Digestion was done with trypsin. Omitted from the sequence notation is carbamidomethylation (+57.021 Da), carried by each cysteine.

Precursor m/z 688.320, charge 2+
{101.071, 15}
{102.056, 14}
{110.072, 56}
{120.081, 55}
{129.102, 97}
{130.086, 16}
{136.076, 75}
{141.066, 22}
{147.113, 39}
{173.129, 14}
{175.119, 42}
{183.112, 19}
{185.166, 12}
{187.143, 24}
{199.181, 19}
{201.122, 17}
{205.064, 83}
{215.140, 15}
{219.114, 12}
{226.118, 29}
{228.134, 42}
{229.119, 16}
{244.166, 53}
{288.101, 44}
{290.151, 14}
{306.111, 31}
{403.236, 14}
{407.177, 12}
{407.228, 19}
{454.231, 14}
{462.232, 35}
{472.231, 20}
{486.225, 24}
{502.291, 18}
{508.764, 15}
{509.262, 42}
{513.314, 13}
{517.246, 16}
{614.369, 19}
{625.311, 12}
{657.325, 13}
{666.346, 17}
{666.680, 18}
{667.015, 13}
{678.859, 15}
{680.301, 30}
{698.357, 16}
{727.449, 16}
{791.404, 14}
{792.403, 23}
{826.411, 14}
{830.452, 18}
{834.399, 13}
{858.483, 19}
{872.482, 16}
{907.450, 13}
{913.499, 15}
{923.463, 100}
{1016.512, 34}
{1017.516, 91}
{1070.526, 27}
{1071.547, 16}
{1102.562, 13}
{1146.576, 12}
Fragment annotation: 101.071 -> immonium Q | 120.081 -> immonium F | 129.102 -> y1-H2O | 130.086 -> y1-NH3 | 136.076 -> immonium Y | 141.066 -> b2-CH4SO | 147.113 -> y1 | 205.064 -> b2 | 244.166 -> y2 | 288.101 -> b3-H2O | 306.111 -> b3 | 407.228 -> y3 | 462.232 -> y7 2+ | 680.301 -> internal PQYQY | 698.357 -> y5 | 826.411 -> y6 | 923.463 -> y7 | 1070.526 -> y8
Best match: M(+15.99)GTFPQYQYPK 0.99
Mods: oxidation on M1
Molecular formula: C64H90N14O18S
Calculated mass: 1374.6278 Da
Intensity explained: 45%
Backbone bonds with an ion: 8 of 10